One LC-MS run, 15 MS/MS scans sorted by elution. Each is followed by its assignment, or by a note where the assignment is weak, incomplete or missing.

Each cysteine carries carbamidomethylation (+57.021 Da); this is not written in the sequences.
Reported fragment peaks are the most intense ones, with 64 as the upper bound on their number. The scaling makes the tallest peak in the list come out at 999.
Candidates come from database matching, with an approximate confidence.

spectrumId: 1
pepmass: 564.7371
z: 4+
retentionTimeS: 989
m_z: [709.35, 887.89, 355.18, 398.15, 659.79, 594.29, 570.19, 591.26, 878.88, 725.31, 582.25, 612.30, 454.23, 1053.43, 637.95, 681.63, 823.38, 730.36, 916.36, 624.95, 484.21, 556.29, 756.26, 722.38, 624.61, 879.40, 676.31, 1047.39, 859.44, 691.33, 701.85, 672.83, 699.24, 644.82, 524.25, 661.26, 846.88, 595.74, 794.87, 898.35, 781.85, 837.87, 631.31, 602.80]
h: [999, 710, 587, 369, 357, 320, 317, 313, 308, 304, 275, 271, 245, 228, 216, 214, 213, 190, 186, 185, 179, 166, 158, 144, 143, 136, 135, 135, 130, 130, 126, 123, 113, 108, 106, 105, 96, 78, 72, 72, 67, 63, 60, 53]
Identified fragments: b3 (398.15), b5 (570.19), y7-H3PO4 (612.30), b12++ (661.26), b6 (699.24), y14-H3PO4++ (701.85), y8-H3PO4 (709.35), b13++ (725.31), y15-H3PO4++ (730.36), b7 (756.26), b17-NH3++ (878.88), b10 (1047.39)
Proposed peptide: MHEGDEGPGHHHKPGLGEGT(ph)P
Confidence: very likely
Mods: phosphorylation on T20; Calculated monoisotopic mass: 2254.9215 Da; Intensity explained: 36%; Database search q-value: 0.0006; Species: Homo sapiens

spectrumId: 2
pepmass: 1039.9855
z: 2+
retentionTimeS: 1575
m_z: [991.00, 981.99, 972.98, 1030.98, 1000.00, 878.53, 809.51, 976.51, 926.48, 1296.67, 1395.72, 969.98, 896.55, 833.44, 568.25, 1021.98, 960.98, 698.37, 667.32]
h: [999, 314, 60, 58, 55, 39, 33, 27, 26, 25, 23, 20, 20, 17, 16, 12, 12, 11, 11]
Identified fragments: b5-H2O (568.25), b6-H2O (667.32), y13-H3PO4++ (698.37), y7 (809.51), y16-H3PO4++ (833.44), y8-H3PO4 (878.53), y17-H3PO4++ (926.48), y8 (976.51), parent-H3PO4++ (991.00), parent-H2O++ (1030.98), y12-H3PO4 (1296.67), y13-H3PO4 (1395.72)
Proposed peptide: EWNGVVSESDS(ph)PVKRPGR
Confidence: likely
Alternative assignments: EWNGVVS(ph)ESDSPVKRPGR, long shot; EWNGVVSES(ph)DSPVKRPGR, long shot
The site of the modification is ambiguous.
Species: Homo sapiens

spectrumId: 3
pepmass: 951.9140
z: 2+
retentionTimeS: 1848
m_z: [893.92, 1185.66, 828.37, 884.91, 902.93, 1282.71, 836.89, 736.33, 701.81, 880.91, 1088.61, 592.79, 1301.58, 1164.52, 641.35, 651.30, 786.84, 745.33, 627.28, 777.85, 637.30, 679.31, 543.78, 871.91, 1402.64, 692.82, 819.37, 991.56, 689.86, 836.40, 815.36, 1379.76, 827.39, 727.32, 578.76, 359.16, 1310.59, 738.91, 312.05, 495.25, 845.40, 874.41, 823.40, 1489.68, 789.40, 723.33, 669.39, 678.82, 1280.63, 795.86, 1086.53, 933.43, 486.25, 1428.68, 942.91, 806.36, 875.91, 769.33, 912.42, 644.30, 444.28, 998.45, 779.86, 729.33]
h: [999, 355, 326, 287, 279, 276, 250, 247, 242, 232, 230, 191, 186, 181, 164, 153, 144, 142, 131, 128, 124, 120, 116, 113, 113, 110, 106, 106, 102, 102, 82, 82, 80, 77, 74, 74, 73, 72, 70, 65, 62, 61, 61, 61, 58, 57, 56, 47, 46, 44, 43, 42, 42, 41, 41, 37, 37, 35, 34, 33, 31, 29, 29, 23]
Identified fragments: b3 (359.16), b13++ (651.30), b14-H2O++ (692.82), b14++ (701.81), b15-H2O++ (736.33), b15++ (745.33), b16-H2O++ (786.84), b7 (789.40), b16++ (795.86), y17-H3PO4++ (845.40), parent-H3PO4++ (902.93), b9 (933.43), parent-H2O++ (942.91), b12 (1164.52), b13 (1301.58), b14 (1402.64), b15 (1489.68)
Proposed peptide: DSRPSFVGSSSGHTSTT(ph)L
Confidence: toss-up
Alternative assignments: DSRPSFVGSSSGHTST(ph)TL, long shot; DSRPSFVGSSSGHTS(ph)TTL, long shot
The site of the modification is ambiguous.
Species: Homo sapiens

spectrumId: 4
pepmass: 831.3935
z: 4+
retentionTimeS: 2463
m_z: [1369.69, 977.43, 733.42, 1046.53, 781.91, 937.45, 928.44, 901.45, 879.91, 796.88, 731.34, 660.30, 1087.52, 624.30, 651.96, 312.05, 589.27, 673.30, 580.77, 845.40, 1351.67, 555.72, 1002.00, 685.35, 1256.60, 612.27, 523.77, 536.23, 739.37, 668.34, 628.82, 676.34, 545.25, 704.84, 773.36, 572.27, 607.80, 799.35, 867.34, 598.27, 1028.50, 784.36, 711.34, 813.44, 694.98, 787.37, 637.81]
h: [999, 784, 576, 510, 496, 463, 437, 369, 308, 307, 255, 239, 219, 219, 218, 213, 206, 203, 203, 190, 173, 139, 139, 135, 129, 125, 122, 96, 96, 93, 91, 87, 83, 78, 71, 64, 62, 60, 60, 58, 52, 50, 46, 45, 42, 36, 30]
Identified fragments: y7 (589.27), b13++ (628.82), y20+++ (651.96), y8 (660.30), b14-H2O++ (676.34), b14++ (685.35), y15++ (704.84), y9 (731.34), y17++ (796.88), b8 (813.44), y19-H3PO4++ (879.91), y11 (901.45), y20-H3PO4++ (928.44), y20++ (977.43), y12 (1087.52), b13 (1256.60), b14-H2O (1351.67), b14 (1369.69)
Proposed peptide: KKGDGVLDSPDSGLPPS(ph)PSPSHWGLAAGGGGGER
Confidence: very likely
Alternative assignments: KKGDGVLDSPDSGLPPSPS(ph)PSHWGLAAGGGGGER, long shot
The site of the modification is ambiguous.
Mods: phosphorylation on S17; Calculated monoisotopic mass: 3321.5415 Da; Intensity explained: 52%; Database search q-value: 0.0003; Species: Homo sapiens

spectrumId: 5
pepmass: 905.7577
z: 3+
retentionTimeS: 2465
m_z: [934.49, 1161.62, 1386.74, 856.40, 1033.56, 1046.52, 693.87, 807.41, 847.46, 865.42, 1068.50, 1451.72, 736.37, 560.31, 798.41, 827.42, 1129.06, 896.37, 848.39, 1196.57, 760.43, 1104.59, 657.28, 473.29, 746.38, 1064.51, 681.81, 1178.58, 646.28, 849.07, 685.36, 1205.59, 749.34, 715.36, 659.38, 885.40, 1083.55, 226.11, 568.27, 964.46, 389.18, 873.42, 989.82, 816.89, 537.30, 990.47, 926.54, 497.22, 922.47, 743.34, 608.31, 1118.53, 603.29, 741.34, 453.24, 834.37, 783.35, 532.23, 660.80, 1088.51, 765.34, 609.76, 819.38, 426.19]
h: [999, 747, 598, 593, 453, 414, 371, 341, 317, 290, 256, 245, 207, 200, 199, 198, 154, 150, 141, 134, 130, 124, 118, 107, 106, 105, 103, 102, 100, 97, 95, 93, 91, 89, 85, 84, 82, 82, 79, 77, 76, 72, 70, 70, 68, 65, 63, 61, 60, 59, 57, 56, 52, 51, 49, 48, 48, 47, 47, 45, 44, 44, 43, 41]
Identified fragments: y4 (473.29), y5 (560.31), y6 (659.38), y14-NH3++ (685.36), y14++ (693.87), y7 (760.43), y8 (847.46), y9 (934.49), y10 (1033.56), y11 (1104.59), y12 (1161.62), y24-H2O++ (1178.58), y14 (1386.74)
Proposed peptide: S(ph)SSLSAANTSQTNPQGAVSSTVSGLQR
Confidence: long shot
Alternative assignments: SSSLSAANTS(ph)QTNPQGAVSSTVSGLQR, long shot; SSSLS(ph)AANTSQTNPQGAVSSTVSGLQR, long shot; SSS(ph)LSAANTSQTNPQGAVSSTVSGLQR, long shot
The site of the modification is ambiguous.

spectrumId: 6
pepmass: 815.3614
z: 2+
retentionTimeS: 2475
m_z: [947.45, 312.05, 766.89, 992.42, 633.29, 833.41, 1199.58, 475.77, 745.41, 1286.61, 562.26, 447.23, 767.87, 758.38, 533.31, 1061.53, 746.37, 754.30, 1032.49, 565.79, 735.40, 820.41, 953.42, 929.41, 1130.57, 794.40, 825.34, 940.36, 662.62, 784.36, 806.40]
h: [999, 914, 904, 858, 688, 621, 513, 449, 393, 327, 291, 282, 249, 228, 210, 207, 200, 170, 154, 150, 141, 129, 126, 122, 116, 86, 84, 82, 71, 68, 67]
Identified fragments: y4 (447.23), y5 (562.26), y11-NH3++ (565.79), y6 (633.29), y7 (746.37), y8 (833.41), y9 (947.45), b13-H3PO4 (1286.61)
Proposed peptide: DISS(ph)SLNSLADSNAR
Confidence: toss-up
Alternative assignments: DISSS(ph)LNSLADSNAR, long shot; DIS(ph)SSLNSLADSNAR, long shot
The site of the modification is ambiguous.
Species: Homo sapiens

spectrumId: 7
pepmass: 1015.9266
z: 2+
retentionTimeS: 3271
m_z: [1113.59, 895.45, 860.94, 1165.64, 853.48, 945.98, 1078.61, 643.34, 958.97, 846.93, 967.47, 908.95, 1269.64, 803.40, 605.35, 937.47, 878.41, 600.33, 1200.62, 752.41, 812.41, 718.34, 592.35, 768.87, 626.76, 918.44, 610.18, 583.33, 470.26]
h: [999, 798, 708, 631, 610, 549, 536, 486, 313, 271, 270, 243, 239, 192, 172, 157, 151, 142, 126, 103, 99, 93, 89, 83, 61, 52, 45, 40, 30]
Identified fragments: y5 (643.34), y7 (853.48), y9 (1113.59), y10 (1200.62), y11-H3PO4 (1269.64)
Proposed peptide: PNPS(ph)STS(ph)SPYPLPEEIR
Confidence: long shot
Alternative assignments: PNPSS(ph)TS(ph)SPYPLPEEIR, long shot; PNPSST(ph)S(ph)SPYPLPEEIR, long shot; PNPS(ph)STSS(ph)PYPLPEEIR, long shot
The site of the modification is ambiguous.

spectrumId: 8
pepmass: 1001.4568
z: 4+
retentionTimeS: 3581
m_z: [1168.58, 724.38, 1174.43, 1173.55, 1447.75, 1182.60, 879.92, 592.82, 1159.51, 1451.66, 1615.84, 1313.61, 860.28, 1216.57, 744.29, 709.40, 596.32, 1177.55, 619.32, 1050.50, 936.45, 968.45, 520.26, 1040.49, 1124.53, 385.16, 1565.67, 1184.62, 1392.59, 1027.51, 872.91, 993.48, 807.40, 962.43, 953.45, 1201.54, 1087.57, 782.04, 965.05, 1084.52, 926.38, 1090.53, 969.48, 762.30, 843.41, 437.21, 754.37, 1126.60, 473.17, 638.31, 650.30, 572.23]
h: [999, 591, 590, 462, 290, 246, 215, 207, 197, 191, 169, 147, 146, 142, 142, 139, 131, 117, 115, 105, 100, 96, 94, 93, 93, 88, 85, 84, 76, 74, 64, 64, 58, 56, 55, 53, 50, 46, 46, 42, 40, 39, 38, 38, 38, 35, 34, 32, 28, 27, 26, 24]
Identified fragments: y5 (596.32), PGDLHV internal (619.32), y6 (709.40), y20+++ (782.04), y7-NH3 (807.40), y15++ (879.92), y16++ (936.45), y17++ (993.48), y9 (1040.49), y18++ (1050.50), y10 (1168.58)
Proposed peptide: DSSLPGDLHVTSGPES(ph)PFNNIFNDVDKSEDLPSHQK
Confidence: toss-up
Alternative assignments: DSS(ph)LPGDLHVTSGPESPFNNIFNDVDKSEDLPSHQK, long shot; DS(ph)SLPGDLHVTSGPESPFNNIFNDVDKSEDLPSHQK, long shot; DSSLPGDLHVTS(ph)GPESPFNNIFNDVDKSEDLPSHQK, long shot
The site of the modification is ambiguous.
Species: Homo sapiens

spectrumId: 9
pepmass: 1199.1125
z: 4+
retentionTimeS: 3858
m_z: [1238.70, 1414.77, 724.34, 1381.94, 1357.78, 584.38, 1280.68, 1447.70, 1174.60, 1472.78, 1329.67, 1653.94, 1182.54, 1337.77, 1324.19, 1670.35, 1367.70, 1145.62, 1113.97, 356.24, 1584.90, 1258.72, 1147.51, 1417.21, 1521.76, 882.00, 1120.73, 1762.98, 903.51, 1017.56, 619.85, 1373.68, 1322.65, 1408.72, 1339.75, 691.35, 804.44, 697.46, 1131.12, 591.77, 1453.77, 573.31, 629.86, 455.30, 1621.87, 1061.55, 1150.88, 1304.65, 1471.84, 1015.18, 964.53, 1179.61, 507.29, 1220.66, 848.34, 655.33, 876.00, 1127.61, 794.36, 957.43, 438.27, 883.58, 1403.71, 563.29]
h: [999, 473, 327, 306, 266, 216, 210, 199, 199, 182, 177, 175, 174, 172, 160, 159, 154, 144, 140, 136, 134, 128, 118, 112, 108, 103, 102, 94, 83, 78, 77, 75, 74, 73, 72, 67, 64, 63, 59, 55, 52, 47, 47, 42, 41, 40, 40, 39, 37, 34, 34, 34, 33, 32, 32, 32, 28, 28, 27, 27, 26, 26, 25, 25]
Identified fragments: b5-H3PO4 (507.29), y16++ (1017.56), parent-H3PO4++++ (1174.60), b11-H2O (1373.68)
Proposed peptide: S(ph)PVLQYLYYLAQIPIAM(ox)SPLSNNSLFLEYSKNPLREFLHK
Confidence: long shot
Alternative assignments: SPVLQYLYYLAQIPIAM(ox)S(ph)PLSNNSLFLEYSKNPLREFLHK, long shot; SPVLQY(ph)LYYLAQIPIAM(ox)SPLSNNSLFLEYSKNPLREFLHK, long shot; SPVLQYLYYLAQIPIAM(ox)SPLSNNS(ph)LFLEYSKNPLREFLHK, long shot
The site of the modification is ambiguous.

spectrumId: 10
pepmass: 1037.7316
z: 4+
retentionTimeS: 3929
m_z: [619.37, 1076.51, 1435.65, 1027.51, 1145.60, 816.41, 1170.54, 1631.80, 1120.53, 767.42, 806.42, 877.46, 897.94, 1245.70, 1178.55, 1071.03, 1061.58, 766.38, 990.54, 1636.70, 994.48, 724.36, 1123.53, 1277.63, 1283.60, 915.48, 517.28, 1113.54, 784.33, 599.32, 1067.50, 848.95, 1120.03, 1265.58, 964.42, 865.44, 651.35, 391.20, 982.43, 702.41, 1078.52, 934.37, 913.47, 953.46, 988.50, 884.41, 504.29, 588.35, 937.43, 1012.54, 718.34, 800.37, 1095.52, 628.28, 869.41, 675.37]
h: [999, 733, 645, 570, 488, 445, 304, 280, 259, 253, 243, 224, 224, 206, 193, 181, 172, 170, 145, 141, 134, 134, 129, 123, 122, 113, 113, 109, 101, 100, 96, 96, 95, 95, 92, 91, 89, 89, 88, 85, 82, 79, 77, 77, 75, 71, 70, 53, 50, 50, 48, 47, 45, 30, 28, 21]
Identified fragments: b4 (517.28), b5-NH3 (599.32), y5 (619.37), PEGLCA internal (628.28), y12-H3PO4++ (675.37), y6-H3PO4 (702.41), y12++ (724.36), y14-H3PO4++ (767.42), y6 (800.37), y14++ (816.41), y15-H3PO4++ (848.95), y15++ (897.94), y16-H3PO4++ (913.47), y7 (937.43), y16-H2O++ (953.46), b9 (1012.54), y18-H3PO4++ (1027.51), y18-H2O++ (1067.50), y19-H3PO4++ (1071.03), y18++ (1076.51), y19++ (1120.03), y9-NH3 (1120.53), y20++ (1170.54), y14 (1631.80)
Proposed peptide: LQFQVPEGLCASS(ph)PTLTSPMEYPSPVNSLHT(ph)PPLHR
Confidence: likely
Alternative assignments: LQFQVPEGLCAS(ph)SPTLTSPMEYPSPVNSLHT(ph)PPLHR, long shot; LQFQVPEGLCASSPT(ph)LTSPMEYPSPVNSLHT(ph)PPLHR, long shot
The site of the modification is ambiguous.
Species: Homo sapiens

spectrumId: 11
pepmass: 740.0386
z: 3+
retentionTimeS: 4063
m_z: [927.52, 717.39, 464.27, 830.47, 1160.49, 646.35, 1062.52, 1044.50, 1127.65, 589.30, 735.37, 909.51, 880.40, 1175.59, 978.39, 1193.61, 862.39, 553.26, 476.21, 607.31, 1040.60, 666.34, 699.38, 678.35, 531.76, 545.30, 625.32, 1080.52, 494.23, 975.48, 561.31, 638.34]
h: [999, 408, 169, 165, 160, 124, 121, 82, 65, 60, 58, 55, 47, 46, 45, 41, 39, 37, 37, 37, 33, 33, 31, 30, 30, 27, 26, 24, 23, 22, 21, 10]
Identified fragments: y8++ (464.27), b5-H2O (494.23), y4 (545.30), b6-H2O (607.31), b6 (625.32), y5 (646.35), b7-H2O (678.35), y6-H2O (699.38), y6 (717.39), y7 (830.47), b9-H3PO4 (880.40), y8-H2O (909.51), y8 (927.52), b9 (978.39), y9 (1040.60), b11-H3PO4 (1080.52), y10 (1127.65), b11-H2O (1160.49), b12-H3PO4 (1193.61)
Proposed peptide: EPTPSIAS(ph)DISLPIATQELR
Confidence: toss-up
Alternative assignments: EPT(ph)PSIASDISLPIATQELR, long shot; EPTPS(ph)IASDISLPIATQELR, long shot
The site of the modification is ambiguous.
Species: Homo sapiens

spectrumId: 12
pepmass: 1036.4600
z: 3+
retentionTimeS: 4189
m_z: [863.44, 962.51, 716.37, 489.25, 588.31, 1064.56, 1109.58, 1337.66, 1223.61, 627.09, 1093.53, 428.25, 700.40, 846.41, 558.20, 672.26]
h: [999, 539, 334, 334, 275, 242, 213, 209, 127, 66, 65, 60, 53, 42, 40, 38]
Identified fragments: b4 (428.25), y4 (489.25), y5 (588.31), y6 (716.37), y7-NH3 (846.41), y7 (863.44), y8 (962.51), y9 (1109.58), y10 (1223.61), y11 (1337.66)
Proposed peptide: ITVNPDS(ph)EELFSDNENNFVFQVANER
Confidence: toss-up
Alternative assignments: ITVNPDSEELFS(ph)DNENNFVFQVANER, toss-up; IT(ph)VNPDSEELFSDNENNFVFQVANER, long shot
The site of the modification is ambiguous.
Species: Homo sapiens

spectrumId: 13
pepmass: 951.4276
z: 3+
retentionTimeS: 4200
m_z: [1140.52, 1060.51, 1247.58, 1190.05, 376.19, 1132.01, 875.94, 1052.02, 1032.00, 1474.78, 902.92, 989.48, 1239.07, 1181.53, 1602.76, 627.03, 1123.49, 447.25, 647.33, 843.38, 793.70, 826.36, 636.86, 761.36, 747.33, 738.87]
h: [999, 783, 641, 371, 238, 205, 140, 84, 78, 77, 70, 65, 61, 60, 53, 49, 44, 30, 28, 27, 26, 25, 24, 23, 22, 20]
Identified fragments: b3 (376.19), y10++ (636.86), y5 (647.33), y14++ (875.94), y17-H3PO4++ (1032.00), y18-H3PO4++ (1060.51), y19-H3PO4++ (1140.52), y20-H3PO4++ (1190.05), y20++ (1239.07), y21-H3PO4++ (1247.58), y12 (1474.78)
Proposed peptide: LFDVCGS(ph)QDFESDLDRLKEEIEK
Confidence: very likely
Mods: phosphorylation on S7; Calculated monoisotopic mass: 2851.2623 Da; Intensity explained: 81%; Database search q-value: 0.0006; Species: Homo sapiens

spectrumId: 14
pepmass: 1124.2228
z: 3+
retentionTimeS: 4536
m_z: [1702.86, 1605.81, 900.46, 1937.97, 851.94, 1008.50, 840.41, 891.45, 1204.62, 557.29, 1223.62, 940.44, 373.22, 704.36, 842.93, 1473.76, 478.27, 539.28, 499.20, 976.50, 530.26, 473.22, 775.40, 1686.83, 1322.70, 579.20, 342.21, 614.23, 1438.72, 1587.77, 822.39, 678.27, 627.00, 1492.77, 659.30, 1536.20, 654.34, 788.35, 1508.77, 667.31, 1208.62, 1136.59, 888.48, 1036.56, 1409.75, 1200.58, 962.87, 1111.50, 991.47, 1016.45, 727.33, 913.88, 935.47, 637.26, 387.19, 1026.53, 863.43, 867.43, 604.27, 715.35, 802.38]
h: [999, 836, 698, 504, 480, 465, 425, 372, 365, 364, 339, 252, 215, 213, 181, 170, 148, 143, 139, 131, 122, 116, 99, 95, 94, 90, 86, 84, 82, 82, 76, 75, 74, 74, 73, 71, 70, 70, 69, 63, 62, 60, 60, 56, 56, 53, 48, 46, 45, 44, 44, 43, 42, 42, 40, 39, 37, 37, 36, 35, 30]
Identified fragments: b3 (342.21), y5-H2O (539.28), y5 (557.29), b6 (654.34), y6 (704.36), y7 (775.40), b8-H2O (822.39), b8 (840.41), y16-H2O++ (842.93), y16++ (851.94), y8 (888.48), y17-H2O++ (891.45), y17++ (900.46), b10-NH3 (991.47), b10 (1008.50), y10 (1136.59), b12 (1204.62), y23-H2O++ (1208.62), y11 (1223.62), y12 (1322.70), b15-H3PO4 (1473.76), y14 (1508.77), y15 (1605.81), y16 (1702.86)
Proposed peptide: ILDPNTGEPAPVLSS(ph)PPPADVSTFLAFPSPEK
Confidence: toss-up
Alternative assignments: ILDPNTGEPAPVLS(ph)SPPPADVSTFLAFPSPEK, toss-up
The site of the modification is ambiguous.
Species: Homo sapiens

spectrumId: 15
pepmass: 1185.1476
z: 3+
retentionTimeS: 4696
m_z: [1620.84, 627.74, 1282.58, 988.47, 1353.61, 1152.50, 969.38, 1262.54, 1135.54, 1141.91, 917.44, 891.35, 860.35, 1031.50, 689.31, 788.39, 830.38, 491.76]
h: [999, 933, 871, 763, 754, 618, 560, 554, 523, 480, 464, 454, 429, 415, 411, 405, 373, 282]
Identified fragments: y6 (689.31), y7 (788.39), y8 (917.44), y9 (988.47), parent-H3PO4+++ (1152.50), y11 (1282.58), y12 (1353.61)
Proposed peptide: QQFHS(ph)KPVDS(ph)DSDDDPLEAFM(ox)AEVEDQAAR
Confidence: long shot
Alternative assignments: QQFHS(ph)KPVDSDS(ph)DDDPLEAFM(ox)AEVEDQAAR, long shot; QQFHSKPVDS(ph)DS(ph)DDDPLEAFM(ox)AEVEDQAAR, long shot
The site of the modification is ambiguous.

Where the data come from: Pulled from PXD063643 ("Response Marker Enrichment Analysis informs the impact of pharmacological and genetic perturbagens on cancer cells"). The material is from Homo sapiens. Recorded for this sample: strain: P31/FUJ; material: acute myeloid leukaemia cell line cells; health: acute myeloid leukaemia; treatment: cytarabine; dose: 2 µM; time: 24 h; extract: phosphopeptide enrichment (TiO2). The digesting enzyme was trypsin. The experiment used Q Exactive as its mass spectrometer.